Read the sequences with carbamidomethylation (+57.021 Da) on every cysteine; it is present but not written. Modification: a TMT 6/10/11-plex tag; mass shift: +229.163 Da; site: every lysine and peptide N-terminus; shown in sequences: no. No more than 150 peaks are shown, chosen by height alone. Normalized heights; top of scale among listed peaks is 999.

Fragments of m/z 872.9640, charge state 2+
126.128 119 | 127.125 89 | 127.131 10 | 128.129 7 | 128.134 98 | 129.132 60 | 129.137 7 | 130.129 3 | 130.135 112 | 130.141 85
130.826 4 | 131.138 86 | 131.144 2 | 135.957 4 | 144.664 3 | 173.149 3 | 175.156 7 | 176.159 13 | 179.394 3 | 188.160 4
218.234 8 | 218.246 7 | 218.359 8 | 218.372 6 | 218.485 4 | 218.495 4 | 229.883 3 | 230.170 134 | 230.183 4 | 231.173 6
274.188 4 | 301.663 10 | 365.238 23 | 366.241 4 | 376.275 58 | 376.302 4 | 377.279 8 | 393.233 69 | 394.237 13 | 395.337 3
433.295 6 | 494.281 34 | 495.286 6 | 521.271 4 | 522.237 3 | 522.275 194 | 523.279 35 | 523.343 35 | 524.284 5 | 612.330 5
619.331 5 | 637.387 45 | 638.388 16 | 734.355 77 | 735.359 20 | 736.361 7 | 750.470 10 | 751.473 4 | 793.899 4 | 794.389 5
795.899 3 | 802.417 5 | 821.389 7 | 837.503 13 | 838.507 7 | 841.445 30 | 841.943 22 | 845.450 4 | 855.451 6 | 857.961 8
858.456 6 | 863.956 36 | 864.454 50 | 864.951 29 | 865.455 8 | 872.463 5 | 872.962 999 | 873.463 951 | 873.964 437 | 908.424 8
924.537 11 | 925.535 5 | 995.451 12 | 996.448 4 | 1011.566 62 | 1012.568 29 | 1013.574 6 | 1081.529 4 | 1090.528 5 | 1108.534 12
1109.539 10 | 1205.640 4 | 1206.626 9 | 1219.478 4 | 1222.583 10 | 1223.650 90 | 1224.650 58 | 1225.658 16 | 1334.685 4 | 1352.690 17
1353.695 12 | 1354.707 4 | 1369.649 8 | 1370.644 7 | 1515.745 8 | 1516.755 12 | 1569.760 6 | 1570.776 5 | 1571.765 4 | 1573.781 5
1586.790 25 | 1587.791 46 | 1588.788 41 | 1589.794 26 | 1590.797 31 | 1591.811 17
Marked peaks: 376.275 = y1 +K; 523.343 = y2 +F; 637.387 = y3 +N; 750.470 = y4 +I; 837.503 = y5 +S; 924.537 = y6 +S; 1011.566 = y7 +S; 1223.650 = y9 +PD; 612.330 = y9++; 1352.690 = y10 +E; 393.233 = b1 +Y; 522.275 = b2 +E; 619.331 = b3 +P; 734.355 = b4 +D; 821.389 = b5 +S; 908.424 = b6 +S; 995.451 = b7 +S; 1108.534 = b8 +I; 1222.583 = b9 +N; 1369.649 = b10 +F; 1205.640 = y9-H2O; 1206.626 = y9-NH3; 1334.685 = y10-H2O; 1090.528 = b8-H2O; 365.238 = a1; 494.281 = a2; 863.956 = precursor-H2O++; 864.454 = precursor-NH3++; 872.962 = precursor++; 230.170 = intact tag; 126.128 = reporter; 127.125 = reporter; 127.131 = reporter; 128.129 = reporter; 128.134 = reporter; 129.132 = reporter; 129.137 = reporter; 130.129 = reporter; 130.135 = reporter; 130.141 = reporter; 131.138 = reporter; 131.144 = reporter; 231.173 = intact tag M+1; 366.241 = a1 M+1; 377.279 = y1 M+1; 394.237 = b1 M+1; 495.286 = a2 M+1; 523.279 = b2 M+1; 524.284 = b2 M+2; 638.388 = y3 M+1; 735.359 = b4 M+1; 736.361 = b4 M+2; 751.473 = y4 M+1; 838.507 = y5 M+1; 864.951 = precursor-NH3++ M+1; 865.455 = precursor-NH3++ M+2; 873.463 = precursor++ M+1; 873.964 = precursor++ M+2; 925.535 = y6 M+1; 996.448 = b7 M+1; 1012.568 = y7 M+1; 1013.574 = y7 M+2; 1109.539 = b8 M+1; 1224.650 = y9 M+1; 1225.658 = y9 M+2; 1353.695 = y10 M+1; 1354.707 = y10 M+2; 1370.644 = b10 M+1
Sequence: YEPDSSSINFK
Est. probability: 0.99
Modified residues: only the fixed ones; Calculated monoisotopic mass: 1743.9085 Da; Precursor error: +2.8 ppm; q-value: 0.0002; Order taken from the database: none

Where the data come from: Species of origin: Oceanidesulfovibrio marinus. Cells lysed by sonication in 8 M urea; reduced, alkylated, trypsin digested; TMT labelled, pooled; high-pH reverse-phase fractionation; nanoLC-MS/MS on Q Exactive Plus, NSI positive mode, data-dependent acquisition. Recorded for this sample: run type: fraction series; strain: CS1; material: cells. Protein cleavage by trypsin. The fragmentation method was HCD, and the measurements were made on Q Exactive Plus.